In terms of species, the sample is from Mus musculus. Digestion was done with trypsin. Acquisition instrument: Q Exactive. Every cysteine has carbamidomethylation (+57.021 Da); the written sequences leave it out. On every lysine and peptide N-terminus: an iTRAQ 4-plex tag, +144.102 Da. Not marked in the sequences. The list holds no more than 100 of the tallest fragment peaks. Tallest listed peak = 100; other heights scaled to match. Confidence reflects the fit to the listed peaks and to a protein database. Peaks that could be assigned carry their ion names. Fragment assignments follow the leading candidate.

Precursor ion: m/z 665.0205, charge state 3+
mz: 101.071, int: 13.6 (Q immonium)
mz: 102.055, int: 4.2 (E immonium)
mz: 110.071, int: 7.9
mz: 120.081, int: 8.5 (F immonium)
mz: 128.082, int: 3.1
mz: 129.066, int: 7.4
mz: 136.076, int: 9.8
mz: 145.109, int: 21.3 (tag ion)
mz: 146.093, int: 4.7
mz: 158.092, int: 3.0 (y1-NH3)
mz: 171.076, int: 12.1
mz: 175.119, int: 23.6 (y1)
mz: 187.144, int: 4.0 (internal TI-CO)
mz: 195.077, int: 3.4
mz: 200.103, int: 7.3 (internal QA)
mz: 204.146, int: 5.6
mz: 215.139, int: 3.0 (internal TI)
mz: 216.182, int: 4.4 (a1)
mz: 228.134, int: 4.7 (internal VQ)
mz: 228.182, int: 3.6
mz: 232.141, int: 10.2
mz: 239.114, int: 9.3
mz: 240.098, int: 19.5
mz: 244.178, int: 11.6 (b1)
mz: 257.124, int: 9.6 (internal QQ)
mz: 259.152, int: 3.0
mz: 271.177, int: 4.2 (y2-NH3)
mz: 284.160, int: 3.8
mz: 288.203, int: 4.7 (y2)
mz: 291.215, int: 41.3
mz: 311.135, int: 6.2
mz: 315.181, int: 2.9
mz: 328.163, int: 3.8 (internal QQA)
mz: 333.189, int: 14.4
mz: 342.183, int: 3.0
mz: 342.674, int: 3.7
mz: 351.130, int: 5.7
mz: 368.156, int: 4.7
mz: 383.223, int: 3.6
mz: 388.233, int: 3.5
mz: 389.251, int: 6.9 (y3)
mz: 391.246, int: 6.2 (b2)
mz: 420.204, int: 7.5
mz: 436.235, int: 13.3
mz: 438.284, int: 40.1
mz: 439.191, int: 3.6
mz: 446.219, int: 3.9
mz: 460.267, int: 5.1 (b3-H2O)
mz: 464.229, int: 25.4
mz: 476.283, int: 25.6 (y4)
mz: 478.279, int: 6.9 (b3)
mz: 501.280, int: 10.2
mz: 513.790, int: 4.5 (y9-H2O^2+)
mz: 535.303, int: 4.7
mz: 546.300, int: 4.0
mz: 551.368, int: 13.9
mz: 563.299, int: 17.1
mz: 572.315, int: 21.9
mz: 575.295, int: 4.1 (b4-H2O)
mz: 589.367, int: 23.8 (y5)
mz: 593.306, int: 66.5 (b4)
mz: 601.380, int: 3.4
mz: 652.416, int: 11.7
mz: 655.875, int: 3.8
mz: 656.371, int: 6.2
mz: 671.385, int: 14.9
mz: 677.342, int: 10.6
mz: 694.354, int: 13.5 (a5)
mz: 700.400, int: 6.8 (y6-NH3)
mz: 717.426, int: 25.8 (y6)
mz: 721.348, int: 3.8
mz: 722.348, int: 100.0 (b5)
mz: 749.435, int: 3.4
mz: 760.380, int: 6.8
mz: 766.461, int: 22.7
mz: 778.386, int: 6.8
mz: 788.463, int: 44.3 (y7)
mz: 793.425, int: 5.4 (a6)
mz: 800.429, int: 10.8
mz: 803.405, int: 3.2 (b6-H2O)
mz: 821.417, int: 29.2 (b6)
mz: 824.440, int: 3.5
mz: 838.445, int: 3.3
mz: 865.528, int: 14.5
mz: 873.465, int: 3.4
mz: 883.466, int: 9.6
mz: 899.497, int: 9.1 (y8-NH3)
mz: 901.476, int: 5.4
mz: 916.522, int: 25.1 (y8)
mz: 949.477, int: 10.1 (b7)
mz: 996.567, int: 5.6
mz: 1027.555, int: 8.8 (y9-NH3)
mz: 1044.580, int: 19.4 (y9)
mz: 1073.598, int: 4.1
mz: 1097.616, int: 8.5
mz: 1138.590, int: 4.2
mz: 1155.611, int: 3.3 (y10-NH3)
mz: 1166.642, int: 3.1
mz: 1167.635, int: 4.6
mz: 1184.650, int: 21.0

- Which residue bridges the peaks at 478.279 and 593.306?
  Here the gap is 115.027, a match for aspartate (D) with its residue mass of 115.027.

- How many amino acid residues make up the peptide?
  The peptide has 16 residues.

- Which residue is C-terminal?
  Residue: arginine (R).

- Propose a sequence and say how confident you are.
  VFSDEVQQQAQLSTIR, 0.99